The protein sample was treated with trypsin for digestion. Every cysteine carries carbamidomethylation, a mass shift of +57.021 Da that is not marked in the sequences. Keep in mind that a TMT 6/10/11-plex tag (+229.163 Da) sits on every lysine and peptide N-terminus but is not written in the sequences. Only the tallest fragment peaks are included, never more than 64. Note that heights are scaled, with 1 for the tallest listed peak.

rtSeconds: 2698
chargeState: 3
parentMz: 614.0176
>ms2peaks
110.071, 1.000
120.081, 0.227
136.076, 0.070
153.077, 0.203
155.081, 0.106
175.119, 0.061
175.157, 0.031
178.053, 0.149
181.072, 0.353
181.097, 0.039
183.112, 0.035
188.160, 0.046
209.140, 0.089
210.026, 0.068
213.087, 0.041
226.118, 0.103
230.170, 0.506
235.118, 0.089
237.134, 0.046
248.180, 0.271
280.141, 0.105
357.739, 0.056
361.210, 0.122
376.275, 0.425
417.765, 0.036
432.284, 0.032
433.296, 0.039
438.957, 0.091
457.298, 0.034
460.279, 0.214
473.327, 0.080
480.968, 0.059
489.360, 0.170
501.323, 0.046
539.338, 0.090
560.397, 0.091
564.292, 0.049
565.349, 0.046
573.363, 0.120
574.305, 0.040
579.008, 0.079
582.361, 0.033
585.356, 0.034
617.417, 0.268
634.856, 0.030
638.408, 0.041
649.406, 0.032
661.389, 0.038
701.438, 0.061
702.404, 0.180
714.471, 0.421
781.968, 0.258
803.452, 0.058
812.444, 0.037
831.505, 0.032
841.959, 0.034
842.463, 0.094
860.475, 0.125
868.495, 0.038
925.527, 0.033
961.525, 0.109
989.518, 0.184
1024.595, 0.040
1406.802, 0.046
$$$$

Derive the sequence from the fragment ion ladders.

With a charge of 3+, the precursor at m/z 614.0176 amounts to 1839.031 Da as a neutral molecule.

y series, C-terminal residue first, counted from water plus a proton (19.018):
y1 376.275: +357.257 = K(+229.16)
y2 489.360: +113.085 = L/I
y3 560.397: +71.037 = A
y4 617.417: +57.020 = G
y5 714.471: +97.054 = P
What is left from the last y ion to MH+: 1125.57 = an unassigned stretch

b ladder from the N-terminus, baseline proton = 1.007:
b1 361.210: +360.203 = M with the terminal +229.16
b2 460.279: +99.069 = V
b3 573.363: +113.084 = L/I
b4 702.404: +129.041 = E
b5 803.452: +101.048 = T
b6 860.475: +57.023 = G
b7 989.518: +129.043 = E

Joining the ladders at b 989.518 and y 714.471: 137.06 = H

matched_peptide = MVLETGEHPGALK; calculated_mass = 1839.033 Da. Caveat: nothing in these steps tells L from I.

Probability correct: 0.99
Peaks accounted for: H immonium at 110.071, int(PG) at 155.081, int(PGA) at 226.118, intact tag at 230.170, int(HP) at 235.118, y5++ at 357.739, b1+ at 361.210, y1+ at 376.275, a2+ at 432.284, b2+ at 460.279, y2+ at 489.360, y3+ at 560.397, b3+ at 573.363, y4+ at 617.417, b4+ at 702.404, y5+ at 714.471, b5+ at 803.452, b6-H2O+ at 842.463, b6+ at 860.475, a7+ at 961.525, b7+ at 989.518